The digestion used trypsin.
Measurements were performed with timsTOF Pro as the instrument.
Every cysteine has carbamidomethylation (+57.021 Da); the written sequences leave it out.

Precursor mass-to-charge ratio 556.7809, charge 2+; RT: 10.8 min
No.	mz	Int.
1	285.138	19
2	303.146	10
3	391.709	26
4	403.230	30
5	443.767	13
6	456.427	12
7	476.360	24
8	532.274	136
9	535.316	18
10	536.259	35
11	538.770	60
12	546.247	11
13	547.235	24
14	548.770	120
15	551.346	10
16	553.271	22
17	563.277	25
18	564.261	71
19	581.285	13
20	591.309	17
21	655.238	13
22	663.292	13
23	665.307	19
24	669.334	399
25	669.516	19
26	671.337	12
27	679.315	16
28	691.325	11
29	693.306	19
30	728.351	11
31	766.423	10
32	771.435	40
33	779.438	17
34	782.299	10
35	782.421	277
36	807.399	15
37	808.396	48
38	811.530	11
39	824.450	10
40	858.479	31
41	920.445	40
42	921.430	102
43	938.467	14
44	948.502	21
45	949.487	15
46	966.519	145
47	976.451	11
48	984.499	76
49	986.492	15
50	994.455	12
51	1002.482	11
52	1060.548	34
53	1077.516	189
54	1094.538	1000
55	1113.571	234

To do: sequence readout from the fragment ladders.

Precursor neutral mass is 1111.547 Da (m/z 556.7809, charge state 2+).

y series, read from the C-terminus, beginning at water plus a proton (19.018):
y(n) 403.230: +384.212 = a gap, not read here
y(n) 532.274: +129.044 = E
y(n) 669.334: +137.060 = H
y(n) 782.421: +113.087 = L/I
y(n) 984.499: +202.078 = a gap consistent with A + M, or D + S, or T + T
From the last y ion to the intact peptide (MH+): 128.06 = Q

So far the sequence reads Q[202.078 Da]LHE[384.212 Da], with masses in place of the unread parts. L stands for leucine or isoleucine, which have the same mass.

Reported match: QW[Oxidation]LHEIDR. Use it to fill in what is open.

The gap of 202.078 is W[Oxidation], calculated 202.074.
The gap of 384.212 is IDR, calculated 384.212.
Whole peptide: calculated 1111.541 Da, measured 1111.547.

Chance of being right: 90%
Ion assignments:
ion	m/z
y5	669.334
y6	782.421
y4	532.274
y7	984.499
b4-17	564.261
y3	403.230
y6^2	391.709
b4-18	563.277
b5-17	693.306
b4	581.285
a2	303.146